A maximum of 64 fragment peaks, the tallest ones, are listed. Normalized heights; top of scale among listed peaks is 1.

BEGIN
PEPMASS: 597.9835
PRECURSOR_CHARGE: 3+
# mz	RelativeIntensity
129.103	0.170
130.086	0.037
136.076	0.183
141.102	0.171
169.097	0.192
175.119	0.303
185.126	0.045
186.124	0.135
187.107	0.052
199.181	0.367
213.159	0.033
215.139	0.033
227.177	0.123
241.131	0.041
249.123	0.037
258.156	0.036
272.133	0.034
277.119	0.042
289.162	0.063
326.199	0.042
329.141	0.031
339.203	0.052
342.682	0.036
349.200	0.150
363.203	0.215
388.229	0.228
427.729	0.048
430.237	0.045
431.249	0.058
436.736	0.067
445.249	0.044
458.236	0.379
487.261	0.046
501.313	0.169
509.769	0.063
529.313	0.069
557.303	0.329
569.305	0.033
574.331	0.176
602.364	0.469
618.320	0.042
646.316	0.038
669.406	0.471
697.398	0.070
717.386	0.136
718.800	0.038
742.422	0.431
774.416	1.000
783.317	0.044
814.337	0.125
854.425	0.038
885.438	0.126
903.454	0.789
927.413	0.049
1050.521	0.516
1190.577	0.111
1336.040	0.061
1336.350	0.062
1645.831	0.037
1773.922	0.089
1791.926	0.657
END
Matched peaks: 175.119 y1; 289.162 y2; 388.229 y3; 501.313 y4; 602.364 y5; 717.386 y6; 774.416 y7; 903.454 y8; 1050.521 y9; 618.320 y10++; 258.156 b2; 458.236 b4; 557.303 b5; 742.422 b6; 445.249 b7++; 509.769 b8++; 1190.577 b10; 646.316 b11++; 272.133 y2-NH3; 885.438 y8-H2O; 241.131 b2-NH3; 363.203 b6-NH3++; 436.736 b7-NH3++; 430.237 a4; 529.313 a5; 1791.926 precursor; 213.159 internal-LV; 215.139 internal-TL; 249.123 internal-FE-CO; 277.119 internal-FE
Matches: {"TRAEVK[Carbamidomethyl]FEGDTLVNR": 0.90}
PTMs: carbamidomethylation on K6
Monoisotopic mass: 1790.9275 Da
Precursor mass error: +0.6 ppm
Explained intensity: 67%
Cleavages seen: 12 of 14
Protein's organism: Aequorea victoria

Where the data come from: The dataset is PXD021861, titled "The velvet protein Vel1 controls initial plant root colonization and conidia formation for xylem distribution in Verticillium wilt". Organism: Verticillium dahliae JR2. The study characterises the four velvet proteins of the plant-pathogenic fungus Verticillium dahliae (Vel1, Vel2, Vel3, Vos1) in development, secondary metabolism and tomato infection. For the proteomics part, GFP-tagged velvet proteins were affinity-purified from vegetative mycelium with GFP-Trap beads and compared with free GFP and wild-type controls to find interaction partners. Sample conditions: strain: JR2; material: mycelium; medium: potato dextrose medium; time: 72 h growth; extract: GFP-Trap affinity pull-down. The digesting enzyme was trypsin. The measurements were made on Q Exactive HF. Note that fragments of known charge are reported as if singly charged.